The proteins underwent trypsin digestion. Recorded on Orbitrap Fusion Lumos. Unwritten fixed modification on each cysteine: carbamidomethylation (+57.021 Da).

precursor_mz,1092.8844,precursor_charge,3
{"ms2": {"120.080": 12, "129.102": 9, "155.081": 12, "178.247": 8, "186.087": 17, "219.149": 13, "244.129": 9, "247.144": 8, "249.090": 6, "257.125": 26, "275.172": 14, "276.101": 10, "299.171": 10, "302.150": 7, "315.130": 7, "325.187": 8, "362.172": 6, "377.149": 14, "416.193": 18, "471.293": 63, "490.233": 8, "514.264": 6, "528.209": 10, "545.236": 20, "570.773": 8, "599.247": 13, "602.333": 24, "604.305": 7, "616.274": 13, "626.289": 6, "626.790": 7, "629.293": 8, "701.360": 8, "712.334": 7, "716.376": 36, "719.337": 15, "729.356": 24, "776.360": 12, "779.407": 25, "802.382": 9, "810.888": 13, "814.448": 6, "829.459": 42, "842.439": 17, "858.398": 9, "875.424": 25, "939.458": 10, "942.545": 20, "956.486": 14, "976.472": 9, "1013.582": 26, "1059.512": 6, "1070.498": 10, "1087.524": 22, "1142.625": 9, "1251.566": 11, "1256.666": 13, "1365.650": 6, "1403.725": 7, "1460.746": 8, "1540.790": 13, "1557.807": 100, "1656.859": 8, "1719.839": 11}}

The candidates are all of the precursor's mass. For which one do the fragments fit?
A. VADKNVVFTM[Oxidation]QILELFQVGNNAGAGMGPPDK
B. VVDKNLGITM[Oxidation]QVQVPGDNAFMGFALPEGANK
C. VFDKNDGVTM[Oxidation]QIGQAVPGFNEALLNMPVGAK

Option C, VFDKNDGVTM[Oxidation]QIGQAVPGFNEALLNMPVGAK.

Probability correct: 0.99
Assigned peaks: 1557.807 [y15] | 471.293 [y5] | 829.459 [y8] | 716.376 [y7] | 1013.582 [y10] | 257.125 [int. GQA] | 875.424 [b8] | 779.407 [y15^2] | 602.333 [y6] | 545.236 [int. PGFNE] | 942.545 [y9] | 416.193 [int. PGFN] | 186.087 [int. GQ] | 719.337 [b6] | 275.172 [y3] | 377.149 [int. TM[Oxidation]Q] | 1540.790 [y15-NH3] | 219.149 [a2] | 1256.666 [y12] | 810.888 [b15^2] | 616.274 [int. PGFNEA] | 776.360 [b7] | 155.081 [int. PG] | 120.080 [immonium F] | 1251.566 [b11] | 1719.839 [b16] | 276.101 [int. M[Oxidation]Q] | 299.171 [int. QIG] | 1142.625 [y11] | 129.102 [y1-H2O] | 802.382 [b15-NH3^2] | 858.398 [b8-NH3] | 976.472 [b9] | 244.129 [int. DK] | 490.233 [int. TM[Oxidation]QI] | 1460.746 [y14] | 325.187 [int. AVPG] | 247.144 [b2] | 626.790 [b11^2 M+1] | 315.130 [int. NEA] | 302.150 [int. PGF] | 1403.725 [y13] | 604.305 [b5] | 249.090 [int. TM[Oxidation]] | 1059.512 [b10-CH4SO] | 362.172 [b3] | 626.289 [b11^2]